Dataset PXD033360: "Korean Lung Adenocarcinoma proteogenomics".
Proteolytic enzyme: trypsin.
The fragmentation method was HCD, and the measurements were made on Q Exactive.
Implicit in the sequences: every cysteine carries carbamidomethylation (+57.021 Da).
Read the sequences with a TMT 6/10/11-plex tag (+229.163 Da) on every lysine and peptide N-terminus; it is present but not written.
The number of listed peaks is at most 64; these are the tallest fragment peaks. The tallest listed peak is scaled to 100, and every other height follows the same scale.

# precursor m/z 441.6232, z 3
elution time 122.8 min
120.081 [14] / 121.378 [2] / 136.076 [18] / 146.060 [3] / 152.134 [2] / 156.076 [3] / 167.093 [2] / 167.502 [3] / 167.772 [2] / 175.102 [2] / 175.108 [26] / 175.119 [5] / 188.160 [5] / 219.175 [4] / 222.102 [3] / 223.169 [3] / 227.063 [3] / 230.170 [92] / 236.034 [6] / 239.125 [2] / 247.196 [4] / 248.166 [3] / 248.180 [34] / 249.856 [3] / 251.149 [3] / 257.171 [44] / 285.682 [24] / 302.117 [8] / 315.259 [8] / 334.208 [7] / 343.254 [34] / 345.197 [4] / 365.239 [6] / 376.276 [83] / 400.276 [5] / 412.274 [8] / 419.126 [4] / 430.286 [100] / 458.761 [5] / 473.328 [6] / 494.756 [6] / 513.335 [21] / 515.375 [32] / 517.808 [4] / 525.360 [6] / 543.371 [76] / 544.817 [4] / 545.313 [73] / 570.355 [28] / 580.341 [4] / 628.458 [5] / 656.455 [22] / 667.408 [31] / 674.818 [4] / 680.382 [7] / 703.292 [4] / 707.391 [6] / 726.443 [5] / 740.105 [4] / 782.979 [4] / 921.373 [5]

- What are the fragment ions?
  cleaved tag = 230.17 | y2++ = 257.17 | y3++ = 285.68 | a1 = 315.26 | y4++ = 334.21 | b1 = 343.25 | y1 = 376.28 | b2-H2O = 412.27 | b2 = 430.29 | y2 = 513.34 | a3 = 515.38 | b3-H2O = 525.36 | b3 = 543.37 | y3 = 570.36 | a4 = 628.46 | b4 = 656.46 | y4 = 667.41

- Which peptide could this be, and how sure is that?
  LSLLPGHK - firm, 99%

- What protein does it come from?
  Protein-glucosylgalactosylhydroxylysine glucosidase (PGGHG, Q32M88), residues 669 to 676.